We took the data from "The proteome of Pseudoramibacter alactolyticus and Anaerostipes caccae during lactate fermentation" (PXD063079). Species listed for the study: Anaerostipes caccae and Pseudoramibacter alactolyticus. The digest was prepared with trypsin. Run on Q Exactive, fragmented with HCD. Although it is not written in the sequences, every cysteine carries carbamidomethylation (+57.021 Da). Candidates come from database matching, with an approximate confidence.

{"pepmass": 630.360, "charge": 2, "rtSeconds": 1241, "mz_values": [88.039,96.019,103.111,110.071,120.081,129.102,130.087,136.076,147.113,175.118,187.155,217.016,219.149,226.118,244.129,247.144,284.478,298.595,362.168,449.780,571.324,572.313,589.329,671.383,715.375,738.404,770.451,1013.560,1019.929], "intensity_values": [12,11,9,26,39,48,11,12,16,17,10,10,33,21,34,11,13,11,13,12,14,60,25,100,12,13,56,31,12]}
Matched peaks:
175.118 → y1 +R
572.313 → y6
671.383 → y7 +V
770.451 → y8 +V
449.780 → y9++ +K
1013.560 → y10 +D
247.144 → b2 +FV
362.168 → b3 +D
589.329 → b5 +KV
571.324 → b5-H2O
219.149 → a2
244.129 → int(DK)
88.039 → D immonium
120.081 → F immonium
Match: FVDKVVGGSVPR
How sure: near certain, 99%
Modified residues: none | Chemical formula: C57H94N16O16 | Theoretical neutral mass: 1258.7034 Da | Cleavages seen: 6 of 11 | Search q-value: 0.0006 | Source protein: Elongation factor G (fusA, E6MJ20)